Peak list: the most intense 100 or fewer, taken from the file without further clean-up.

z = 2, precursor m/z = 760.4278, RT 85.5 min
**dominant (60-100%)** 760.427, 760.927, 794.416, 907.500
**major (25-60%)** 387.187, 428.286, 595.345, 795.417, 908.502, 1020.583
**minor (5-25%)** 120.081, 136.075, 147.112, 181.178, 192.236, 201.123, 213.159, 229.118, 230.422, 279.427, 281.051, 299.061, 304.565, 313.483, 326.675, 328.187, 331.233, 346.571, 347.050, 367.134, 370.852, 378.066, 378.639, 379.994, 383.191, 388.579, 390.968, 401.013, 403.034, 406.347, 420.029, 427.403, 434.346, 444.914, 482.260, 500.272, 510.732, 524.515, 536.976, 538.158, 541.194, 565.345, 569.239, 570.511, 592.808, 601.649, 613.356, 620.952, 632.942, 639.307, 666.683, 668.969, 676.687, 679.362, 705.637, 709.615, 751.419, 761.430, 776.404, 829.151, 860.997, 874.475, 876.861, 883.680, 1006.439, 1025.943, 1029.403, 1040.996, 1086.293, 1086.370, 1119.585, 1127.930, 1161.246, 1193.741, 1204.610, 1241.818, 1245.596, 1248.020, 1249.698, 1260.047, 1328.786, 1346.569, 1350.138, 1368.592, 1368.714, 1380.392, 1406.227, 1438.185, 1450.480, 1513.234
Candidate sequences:
  ATVDLLLGGDHPAIK, high, 99%
Modified residues: none
Calculated monoisotopic mass: 1518.8406 Da
Precursor mass error: +0.3 ppm
Matched intensity: 40%
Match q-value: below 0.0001
Source protein: Aspartate aminotransferase (CHLRE_02g097900v5, A8I263)
Protein positions: 105-119
Organism: Chlamydomonas reinhardtii
Order not fixed by the main ion series: A1-D4, G8-D10, A13-I14
Fragment annotation: 147.112 -> y1 | 331.233 -> y3 | 428.286 -> y4 | 565.345 -> y5 | 794.416 -> y8 | 907.500 -> y9 | 1020.583 -> y10 | 387.187 -> b4 | 500.272 -> b5 | 613.356 -> b6 | 776.404 -> y8-H2O | 482.260 -> b5-H2O | 595.345 -> b6-H2O | 751.419 -> parent-H2O^2 | 760.427 -> parent^2 | 328.187 -> int VDL | 367.134 -> int GGDH | 760.927 -> parent^2 isotope | 761.430 -> parent^2 2nd isotope | 795.417 -> y8 isotope | 908.502 -> y9 isotope

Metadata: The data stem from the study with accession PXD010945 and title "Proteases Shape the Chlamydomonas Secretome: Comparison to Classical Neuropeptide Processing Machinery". organism=Chlamydomonas reinhardtii. Experimental condition: material: soluble secretome of mating gametes; extract: SDS-PAGE gel slice, tryptic digest. Proteolytic enzyme: trypsin. Which instrument? Orbitrap Fusion.